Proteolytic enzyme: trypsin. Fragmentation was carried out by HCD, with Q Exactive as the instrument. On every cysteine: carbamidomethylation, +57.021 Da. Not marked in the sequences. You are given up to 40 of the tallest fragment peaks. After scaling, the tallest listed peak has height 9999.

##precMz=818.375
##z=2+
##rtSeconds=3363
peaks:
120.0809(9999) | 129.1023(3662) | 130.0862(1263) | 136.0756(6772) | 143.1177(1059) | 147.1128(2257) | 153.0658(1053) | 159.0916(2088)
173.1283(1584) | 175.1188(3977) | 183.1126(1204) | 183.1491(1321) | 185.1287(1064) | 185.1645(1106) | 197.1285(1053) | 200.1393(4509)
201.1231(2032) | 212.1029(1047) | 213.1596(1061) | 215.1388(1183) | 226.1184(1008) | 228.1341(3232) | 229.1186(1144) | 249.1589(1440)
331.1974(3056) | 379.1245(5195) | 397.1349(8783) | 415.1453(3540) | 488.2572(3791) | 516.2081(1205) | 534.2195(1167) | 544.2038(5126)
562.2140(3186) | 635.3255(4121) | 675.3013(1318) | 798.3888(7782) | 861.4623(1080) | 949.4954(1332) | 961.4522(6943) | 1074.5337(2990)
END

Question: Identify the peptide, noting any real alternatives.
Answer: [Gln->pyro-Glu]-QDSTFLYYFGQQR
Reliability: firm, 99%

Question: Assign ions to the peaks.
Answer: 120.0809 is imm F | 397.1349 is b4-H2O | 798.3888 is y6 | 961.4522 is y7 | 136.0756 is imm Y | 544.2038 is b5-H2O | 635.3255 is y5 | 175.1188 is y1 | 488.2572 is y4 | 415.1453 is b4 | 562.2140 is b5 | 1074.5337 is y8 | 675.3013 is b6 | 534.2195 is a5

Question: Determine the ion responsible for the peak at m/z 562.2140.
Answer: The peak at m/z 562.2140 is assigned to b5, which represents the first 5 residues (QDSTF), charge 1+.

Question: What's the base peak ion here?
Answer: For m/z 120.0809, the assignment is imm F: the immonium ion of phenylalanine.